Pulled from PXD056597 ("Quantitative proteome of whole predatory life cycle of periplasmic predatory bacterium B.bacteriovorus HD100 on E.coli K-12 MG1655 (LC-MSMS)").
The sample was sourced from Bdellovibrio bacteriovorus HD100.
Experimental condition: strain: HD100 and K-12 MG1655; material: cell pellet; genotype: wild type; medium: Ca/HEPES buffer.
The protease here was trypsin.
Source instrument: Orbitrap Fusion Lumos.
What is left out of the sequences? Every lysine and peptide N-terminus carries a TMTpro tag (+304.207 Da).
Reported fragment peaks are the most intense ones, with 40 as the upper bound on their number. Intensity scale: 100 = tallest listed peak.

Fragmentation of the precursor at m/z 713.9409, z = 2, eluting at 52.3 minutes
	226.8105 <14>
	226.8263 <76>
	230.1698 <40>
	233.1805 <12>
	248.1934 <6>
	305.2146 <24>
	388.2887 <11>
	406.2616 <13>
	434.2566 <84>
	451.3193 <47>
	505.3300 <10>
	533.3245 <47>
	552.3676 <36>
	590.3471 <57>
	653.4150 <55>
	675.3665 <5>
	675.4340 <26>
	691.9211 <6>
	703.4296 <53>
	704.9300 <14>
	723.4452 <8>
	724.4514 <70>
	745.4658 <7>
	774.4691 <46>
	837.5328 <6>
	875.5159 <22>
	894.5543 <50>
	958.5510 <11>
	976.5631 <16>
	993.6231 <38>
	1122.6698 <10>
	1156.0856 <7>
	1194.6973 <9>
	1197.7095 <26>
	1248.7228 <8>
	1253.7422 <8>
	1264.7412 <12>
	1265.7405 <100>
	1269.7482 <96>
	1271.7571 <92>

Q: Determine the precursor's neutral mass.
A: 1425.867 Da [(m/z − 1.00728) × 2].

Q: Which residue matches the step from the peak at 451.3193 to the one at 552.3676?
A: The spacing comes out at 101.0483. That corresponds to threonine (T), residue mass 101.0477.

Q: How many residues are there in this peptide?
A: Its length is 8 residues.

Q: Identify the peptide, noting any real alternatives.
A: EVGIATTK
Est. probability: 0.99
Competing matches: n/a

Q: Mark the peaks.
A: 305.2146 = tag ion; 406.2616 = a1; 434.2566 = b1; 451.3193 = y1; 505.3300 = a2; 533.3245 = b2; 552.3676 = y2; 590.3471 = b3; 653.4150 = y3; 675.4340 = a4; 703.4296 = b4; 704.9300 = p-H2O^2; 724.4514 = y4; 774.4691 = b5; 837.5328 = y5; 875.5159 = b6; 894.5543 = y6; 958.5510 = b7-H2O; 976.5631 = b7; 993.6231 = y7